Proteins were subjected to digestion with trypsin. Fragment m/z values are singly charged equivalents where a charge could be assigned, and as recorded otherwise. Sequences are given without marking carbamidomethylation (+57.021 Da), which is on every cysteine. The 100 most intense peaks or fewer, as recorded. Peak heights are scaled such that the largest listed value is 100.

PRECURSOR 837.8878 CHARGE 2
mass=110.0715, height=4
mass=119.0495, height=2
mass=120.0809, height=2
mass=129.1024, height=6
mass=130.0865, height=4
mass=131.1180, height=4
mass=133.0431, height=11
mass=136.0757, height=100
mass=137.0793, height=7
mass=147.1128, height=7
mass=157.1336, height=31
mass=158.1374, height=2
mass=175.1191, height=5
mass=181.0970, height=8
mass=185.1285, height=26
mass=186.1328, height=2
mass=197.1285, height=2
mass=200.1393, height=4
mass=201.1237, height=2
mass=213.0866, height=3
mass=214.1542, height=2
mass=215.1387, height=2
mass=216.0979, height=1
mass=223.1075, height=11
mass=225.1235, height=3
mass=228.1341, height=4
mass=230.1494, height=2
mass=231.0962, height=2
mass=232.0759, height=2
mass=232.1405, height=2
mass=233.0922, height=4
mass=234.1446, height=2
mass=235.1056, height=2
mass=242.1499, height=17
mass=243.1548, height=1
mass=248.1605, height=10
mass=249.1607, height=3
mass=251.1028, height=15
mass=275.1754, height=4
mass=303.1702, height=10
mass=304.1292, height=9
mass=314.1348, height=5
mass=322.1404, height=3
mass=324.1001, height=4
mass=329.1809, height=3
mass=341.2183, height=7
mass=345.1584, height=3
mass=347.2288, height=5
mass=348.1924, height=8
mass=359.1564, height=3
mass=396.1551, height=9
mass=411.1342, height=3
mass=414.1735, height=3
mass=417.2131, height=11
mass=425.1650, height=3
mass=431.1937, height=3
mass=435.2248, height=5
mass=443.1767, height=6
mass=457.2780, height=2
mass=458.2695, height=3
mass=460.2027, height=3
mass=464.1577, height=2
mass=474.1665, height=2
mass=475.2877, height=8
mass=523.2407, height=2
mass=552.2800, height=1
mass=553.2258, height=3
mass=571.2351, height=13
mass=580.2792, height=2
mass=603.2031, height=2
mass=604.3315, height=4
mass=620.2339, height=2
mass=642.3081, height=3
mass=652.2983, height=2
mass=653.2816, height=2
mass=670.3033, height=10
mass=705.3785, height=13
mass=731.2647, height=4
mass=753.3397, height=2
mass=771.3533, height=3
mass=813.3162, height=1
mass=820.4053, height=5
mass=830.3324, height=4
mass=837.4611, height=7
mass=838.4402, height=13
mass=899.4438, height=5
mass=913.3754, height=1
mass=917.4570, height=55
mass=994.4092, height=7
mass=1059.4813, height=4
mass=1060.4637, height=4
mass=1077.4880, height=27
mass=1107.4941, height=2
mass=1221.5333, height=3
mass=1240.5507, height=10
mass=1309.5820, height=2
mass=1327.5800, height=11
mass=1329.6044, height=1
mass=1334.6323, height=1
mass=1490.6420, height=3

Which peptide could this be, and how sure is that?
ALYSYCPDTEQVTK
How sure: 0.99

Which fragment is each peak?
129.1024 y1-18; 130.0865 y1-17; 133.0431 imm. C(cam); 136.0757 imm. Y; 137.0793 imm. Y isotope; 147.1128 y1; 157.1336 a2; 158.1374 a2 isotope; 185.1285 b2; 186.1328 b2 isotope; 200.1393 int QV-28; 201.1237 int VT; 213.0866 int PD; 223.1075 int YS-28; 228.1341 int QV; 230.1494 y2-18; 231.0962 int TE; 233.0922 int YS-18; 248.1605 y2; 251.1028 int YS; 314.1348 int PDT; 324.1001 int YC; 329.1809 int QVT; 347.2288 y3; 348.1924 b3; 359.1564 int TEQ; 411.1342 int SYC; 417.2131 b4-18; 435.2248 b4; 443.1767 int PDTE; 457.2780 y4-18; 474.1665 int CPDT; 475.2877 y4; 571.2351 int PDTEQ; 580.2792 b5-18; 604.3315 y5; 670.3033 int PDTEQV; 705.3785 y6; 820.4053 y7; 899.4438 y8-18; 917.4570 y8; 1059.4813 y9-18; 1060.4637 y9-17; 1077.4880 y9; 1240.5507 y10; 1309.5820 y11-18; 1327.5800 y11; 1490.6420 y12

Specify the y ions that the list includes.
y1, y2, y3, y4, y5, y6, y7, y8, y9, y10, y11 and y12.

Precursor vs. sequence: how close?
A theoretical m/z of 837.8876 puts the error at +0.2 ppm.

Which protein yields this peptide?
Patronin-like isoform X1 (LOC118273629, A0A9R0DSF2, Spodoptera frugiperda), residues 1629 to 1642; number of other genes with the same peptide: 1.